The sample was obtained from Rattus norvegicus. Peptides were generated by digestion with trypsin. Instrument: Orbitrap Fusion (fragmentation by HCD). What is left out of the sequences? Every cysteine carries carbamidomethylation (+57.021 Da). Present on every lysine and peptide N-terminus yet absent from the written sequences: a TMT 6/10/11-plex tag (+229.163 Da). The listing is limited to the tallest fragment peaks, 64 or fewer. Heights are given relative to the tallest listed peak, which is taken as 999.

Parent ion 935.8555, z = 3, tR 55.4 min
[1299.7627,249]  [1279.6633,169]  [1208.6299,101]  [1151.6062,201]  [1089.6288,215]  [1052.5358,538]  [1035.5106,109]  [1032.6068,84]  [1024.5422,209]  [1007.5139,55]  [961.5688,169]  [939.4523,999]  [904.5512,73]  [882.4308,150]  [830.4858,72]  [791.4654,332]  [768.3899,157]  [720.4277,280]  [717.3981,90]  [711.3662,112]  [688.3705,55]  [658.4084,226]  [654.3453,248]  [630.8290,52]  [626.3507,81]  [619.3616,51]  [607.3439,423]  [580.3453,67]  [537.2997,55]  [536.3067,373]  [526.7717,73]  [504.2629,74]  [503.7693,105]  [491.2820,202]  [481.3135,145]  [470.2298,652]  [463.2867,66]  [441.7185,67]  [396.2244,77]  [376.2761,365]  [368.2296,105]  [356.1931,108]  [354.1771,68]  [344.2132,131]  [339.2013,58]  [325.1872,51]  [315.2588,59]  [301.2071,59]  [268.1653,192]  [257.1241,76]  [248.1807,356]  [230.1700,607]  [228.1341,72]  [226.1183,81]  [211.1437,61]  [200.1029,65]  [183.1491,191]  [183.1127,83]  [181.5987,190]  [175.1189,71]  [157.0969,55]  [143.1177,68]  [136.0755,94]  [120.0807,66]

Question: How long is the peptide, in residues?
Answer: The peptide is 24 residues long.

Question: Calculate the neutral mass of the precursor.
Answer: 2804.545 Da [(m/z − 1.00728) × 3].

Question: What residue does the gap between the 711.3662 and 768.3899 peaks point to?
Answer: For a gap of 57.0237, the match is glycine (G), with residue mass 57.0215.

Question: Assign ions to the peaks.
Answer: 120.0807 (F immonium); 136.0755 (Y immonium); 157.0969 (internal-VG); 183.1491 (internal-PL-28); 200.1029 (internal-AQ); 211.1437 (internal-PL); 228.1341 (internal-QV); 230.1700 (cleaved tag); 257.1241 (internal-GAQ); 268.1653 (internal-PLG); 325.1872 (internal-QVP); 339.2013 (internal-PLGA); 344.2132 (b1); 356.1931 (internal-VGAQ); 376.2761 (y1); 396.2244 (internal-AQVP); 463.2867 (a2); 491.2820 (b2); 536.3067 (y2); 607.3439 (y3); 626.3507 (a3); 654.3453 (b3); 711.3662 (b4); 720.4277 (y4); 768.3899 (b5); 791.4654 (y5); 882.4308 (b6); 904.5512 (y6); 939.4523 (b7); 961.5688 (y7); 1024.5422 (a8); 1032.6068 (y8); 1035.5106 (b8-17); 1052.5358 (b8); 1089.6288 (y9); 1151.6062 (b9); 1208.6299 (b10); 1279.6633 (b11); 1299.7627 (y11)

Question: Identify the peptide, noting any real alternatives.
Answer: {"NFYGGNGIVGAQVPLGAGIALACK": "99%"}

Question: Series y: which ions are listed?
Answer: y1, y2, y3, y4, y5, y6, y7, y8, y9 and y11.

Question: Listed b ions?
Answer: b1, b2, b3, b4, b5, b6, b7, b8, b9, b10 and b11.

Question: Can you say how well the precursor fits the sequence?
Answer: Using the theoretical m/z of 935.8544, one obtains an error of +1.2 ppm.